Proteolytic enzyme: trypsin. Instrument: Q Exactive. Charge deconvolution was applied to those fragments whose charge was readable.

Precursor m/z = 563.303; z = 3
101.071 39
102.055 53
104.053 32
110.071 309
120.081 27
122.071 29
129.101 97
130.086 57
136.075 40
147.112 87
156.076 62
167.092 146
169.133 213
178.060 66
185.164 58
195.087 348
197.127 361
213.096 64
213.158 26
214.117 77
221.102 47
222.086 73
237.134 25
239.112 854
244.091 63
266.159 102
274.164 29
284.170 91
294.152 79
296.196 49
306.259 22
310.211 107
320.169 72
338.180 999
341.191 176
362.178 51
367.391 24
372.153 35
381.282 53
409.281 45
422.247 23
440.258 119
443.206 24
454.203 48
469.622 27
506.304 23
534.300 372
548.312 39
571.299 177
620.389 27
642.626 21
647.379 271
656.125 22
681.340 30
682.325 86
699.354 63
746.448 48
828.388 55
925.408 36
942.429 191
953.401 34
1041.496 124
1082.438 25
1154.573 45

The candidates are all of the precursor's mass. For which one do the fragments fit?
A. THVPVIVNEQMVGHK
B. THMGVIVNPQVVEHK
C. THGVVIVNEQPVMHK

A
Match counts for b and y ions: 14 for A, 4 for B and 3 for C.

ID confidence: 0.99
Fragment assignments: b3+ (338.180); b2+ (239.112); b5+ (534.300); internal VP (197.127); internal GH (195.087); imm H (110.071); b6+ (647.379); internal VP-CO (169.133); y8+ (942.429); y5+ (571.299); y3+ (341.191); internal GH-CO (167.092); y9+ (1041.496); y4+ (440.258); internal PVI (310.211); y2-H2O+ (266.159); y1-H2O+ (129.101); y2+ (284.170); y1+ (147.112); y6-NH3+ (682.325); internal VGH (294.152); internal VN (214.117); b3-H2O+ (320.169); internal NE (244.091); y6+ (699.354); internal VI-CO (185.164); y1-NH3+ (130.086); y7+ (828.388); imm E (102.055); internal VPV (296.196); b7+ (746.448); b2-H2O+ (221.102); y10+ (1154.573); internal VPVI (409.281); imm Q (101.071); y8-NH3+ (925.408); imm M (104.053); internal VI (213.158); internal HV (237.134); a5+ (506.304); y4-H2O+ (422.247)